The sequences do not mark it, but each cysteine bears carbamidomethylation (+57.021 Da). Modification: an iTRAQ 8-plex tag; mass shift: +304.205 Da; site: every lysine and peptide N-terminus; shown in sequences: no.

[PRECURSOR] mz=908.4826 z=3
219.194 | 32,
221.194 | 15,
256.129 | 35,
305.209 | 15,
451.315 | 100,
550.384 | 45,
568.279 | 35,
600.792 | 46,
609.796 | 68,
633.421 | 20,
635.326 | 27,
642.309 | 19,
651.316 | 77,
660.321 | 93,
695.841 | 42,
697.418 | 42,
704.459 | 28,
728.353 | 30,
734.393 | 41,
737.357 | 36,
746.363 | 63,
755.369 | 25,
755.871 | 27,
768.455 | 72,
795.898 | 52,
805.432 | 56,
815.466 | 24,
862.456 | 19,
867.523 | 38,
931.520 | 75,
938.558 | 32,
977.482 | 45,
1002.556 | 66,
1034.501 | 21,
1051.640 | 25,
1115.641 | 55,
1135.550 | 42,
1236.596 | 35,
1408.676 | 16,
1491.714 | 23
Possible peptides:
1. TNDVAGDGTTTATVLAYAM(ox)VK (confidence 0.99)
PTMs: oxidation on M19
Chemical formula: C103[13C]14H195N29[15N]2O40S
Intensity explained: 57%
Source protein: Chaperonin GroEL, chloroplastic (groEL, A0T0H6)
Organism: Phaeodactylum tricornutum
Peak labels:
219.194 | 32 <?>,
221.194 | 15 <?>,
256.129 | 35 <?>,
305.209 | 15 <intact tag>,
451.315 | 100 <y1>,
550.384 | 45 <y2>,
568.279 | 35 <?>,
600.792 | 46 <?>,
609.796 | 68 <?>,
633.421 | 20 <y3-64>,
635.326 | 27 <b3>,
642.309 | 19 <?>,
651.316 | 77 <?>,
660.321 | 93 <?>,
695.841 | 42 <?>,
697.418 | 42 <y3>,
704.459 | 28 <y4-64>,
728.353 | 30 <?>,
734.393 | 41 <b4>,
737.357 | 36 <?>,
746.363 | 63 <?>,
755.369 | 25 <?>,
755.871 | 27 <?>,
768.455 | 72 <y4>,
795.898 | 52 <?>,
805.432 | 56 <b5>,
815.466 | 24 <?>,
862.456 | 19 <b6>,
867.523 | 38 <y5-64>,
931.520 | 75 <y5>,
938.558 | 32 <y6-64>,
977.482 | 45 <b7>,
1002.556 | 66 <y6>,
1034.501 | 21 <b8>,
1051.640 | 25 <y7-64>,
1115.641 | 55 <y7>,
1135.550 | 42 <b9>,
1236.596 | 35 <b10>,
1408.676 | 16 <b12>,
1491.714 | 23 <b13-18>

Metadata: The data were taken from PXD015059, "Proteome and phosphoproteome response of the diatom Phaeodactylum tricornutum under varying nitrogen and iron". Sample species: Phaeodactylum tricornutum. Sample details: material: cells. Protease used: trypsin. The mass spectrometer used for acquisition was LTQ Orbitrap Velos.